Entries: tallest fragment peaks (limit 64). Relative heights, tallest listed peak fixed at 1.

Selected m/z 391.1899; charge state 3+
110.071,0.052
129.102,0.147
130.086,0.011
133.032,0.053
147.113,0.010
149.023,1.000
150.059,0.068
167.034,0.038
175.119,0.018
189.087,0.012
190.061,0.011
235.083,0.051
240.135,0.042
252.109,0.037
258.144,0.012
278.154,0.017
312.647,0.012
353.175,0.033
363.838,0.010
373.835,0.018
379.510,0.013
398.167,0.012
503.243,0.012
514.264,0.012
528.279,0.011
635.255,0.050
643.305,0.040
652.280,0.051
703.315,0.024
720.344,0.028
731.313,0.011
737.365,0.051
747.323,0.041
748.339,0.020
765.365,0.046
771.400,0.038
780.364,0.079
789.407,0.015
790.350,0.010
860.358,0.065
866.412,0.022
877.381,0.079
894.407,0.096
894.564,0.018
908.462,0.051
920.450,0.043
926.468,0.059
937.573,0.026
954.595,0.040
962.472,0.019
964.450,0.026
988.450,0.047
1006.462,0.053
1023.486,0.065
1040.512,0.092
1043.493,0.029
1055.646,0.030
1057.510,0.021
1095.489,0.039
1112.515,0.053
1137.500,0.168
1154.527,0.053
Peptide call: NHDREIEKM (confidence 99%)
Molecular formula: C47H78N16O17S
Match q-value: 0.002
From protein: Exocyst complex component 6B (EXOC6B, Q9Y2D4)
Residues: 59-67
Organism: Homo sapiens
Observed mass: 1170.548 Da
Peaks accounted for: imm(H) = 110.07, y1 = 150.06, b2-NH3 = 235.08, b2 = 252.11, y2 = 278.15, y8^3 = 353.18, b8-NH3^2 = 503.24, b5-NH3 = 635.26, b5 = 652.28, a6 = 737.37, b6-NH3 = 748.34, b6 = 765.37, a7 = 866.41, b7-NH3 = 877.38, b7 = 894.41, y7 = 920.45, y8 = 1057.51

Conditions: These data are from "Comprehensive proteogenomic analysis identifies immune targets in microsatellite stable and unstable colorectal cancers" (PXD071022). The sample was taken from Homo sapiens. The sample: material: primary tumor tissue (colon); clinical group: colorectal adenocarcinoma; extract: HLA class I peptides (W6/32 immunoprecipitation). The spectra come from peptides that were not subjected to protease digestion. Run on Orbitrap Ascend.